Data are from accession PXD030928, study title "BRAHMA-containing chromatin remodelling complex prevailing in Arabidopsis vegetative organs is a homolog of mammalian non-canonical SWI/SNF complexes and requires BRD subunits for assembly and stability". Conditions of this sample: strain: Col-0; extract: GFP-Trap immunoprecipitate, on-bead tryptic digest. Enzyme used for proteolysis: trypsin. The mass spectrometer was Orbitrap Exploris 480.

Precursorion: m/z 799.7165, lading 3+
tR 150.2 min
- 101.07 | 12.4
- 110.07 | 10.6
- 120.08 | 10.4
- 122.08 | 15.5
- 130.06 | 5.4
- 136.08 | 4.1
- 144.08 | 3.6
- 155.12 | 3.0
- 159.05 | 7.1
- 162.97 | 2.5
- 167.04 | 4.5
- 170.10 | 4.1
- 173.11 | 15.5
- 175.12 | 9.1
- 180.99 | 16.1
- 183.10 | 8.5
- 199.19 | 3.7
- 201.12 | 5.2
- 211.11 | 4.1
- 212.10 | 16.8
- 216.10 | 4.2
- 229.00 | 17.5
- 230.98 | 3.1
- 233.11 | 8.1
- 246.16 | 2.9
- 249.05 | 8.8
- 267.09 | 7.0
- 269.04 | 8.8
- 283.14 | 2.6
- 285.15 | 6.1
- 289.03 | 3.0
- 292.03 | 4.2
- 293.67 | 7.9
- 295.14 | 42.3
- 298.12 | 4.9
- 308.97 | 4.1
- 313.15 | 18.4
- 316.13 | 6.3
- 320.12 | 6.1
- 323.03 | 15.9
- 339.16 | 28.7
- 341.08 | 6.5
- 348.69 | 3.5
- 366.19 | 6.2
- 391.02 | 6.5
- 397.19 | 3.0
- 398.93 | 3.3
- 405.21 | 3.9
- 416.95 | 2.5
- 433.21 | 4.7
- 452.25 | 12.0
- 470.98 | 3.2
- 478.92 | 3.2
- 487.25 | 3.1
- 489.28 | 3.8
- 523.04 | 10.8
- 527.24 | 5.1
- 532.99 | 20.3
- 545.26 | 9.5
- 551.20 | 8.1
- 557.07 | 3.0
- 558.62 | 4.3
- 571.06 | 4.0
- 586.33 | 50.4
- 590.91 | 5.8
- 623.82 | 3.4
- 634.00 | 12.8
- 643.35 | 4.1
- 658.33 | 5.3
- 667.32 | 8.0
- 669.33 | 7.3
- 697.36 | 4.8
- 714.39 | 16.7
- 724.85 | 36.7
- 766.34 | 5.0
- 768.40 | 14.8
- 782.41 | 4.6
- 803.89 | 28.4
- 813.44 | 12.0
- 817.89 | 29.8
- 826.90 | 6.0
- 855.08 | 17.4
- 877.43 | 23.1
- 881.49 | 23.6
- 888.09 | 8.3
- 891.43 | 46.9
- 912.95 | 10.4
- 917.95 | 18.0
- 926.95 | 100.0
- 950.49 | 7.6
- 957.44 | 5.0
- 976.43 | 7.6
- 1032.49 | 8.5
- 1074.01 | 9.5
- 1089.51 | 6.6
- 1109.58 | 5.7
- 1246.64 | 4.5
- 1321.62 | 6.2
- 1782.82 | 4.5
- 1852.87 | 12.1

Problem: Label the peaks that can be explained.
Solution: [(110.07, "immonium H"), (120.08, "immonium F"), (233.11, "y2"), (283.14, "int APN"), (295.14, "int PNT-H2O"), (313.15, "int PNT"), (320.12, "b3"), (405.21, "a4"), (433.21, "b4"), (527.24, "y5-H2O"), (545.26, "y5"), (623.82, "b11²⁺"), (658.33, "b12-H2O²⁺"), (669.33, "b6"), (724.85, "b13²⁺"), (768.40, "b7"), (817.89, "b14²⁺"), (881.49, "b8"), (891.43, "b15²⁺"), (917.95, "b16-H2O²⁺"), (926.95, "b16²⁺"), (1032.49, "b18²⁺"), (1074.01, "b19-H2O²⁺"), (1109.58, "b10"), (1246.64, "b11"), (1852.87, "b16")]

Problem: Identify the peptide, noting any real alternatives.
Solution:
  FGDLVHVLPMHSDWFAPNTVD (prob. 0.99)

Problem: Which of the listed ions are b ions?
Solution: b3, b4, b6, b7, b8, b10, b11, b13, b14, b15, b16 and b18.

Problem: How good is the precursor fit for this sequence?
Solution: The m/z should be 799.7159 in theory, so the error is +0.7 ppm.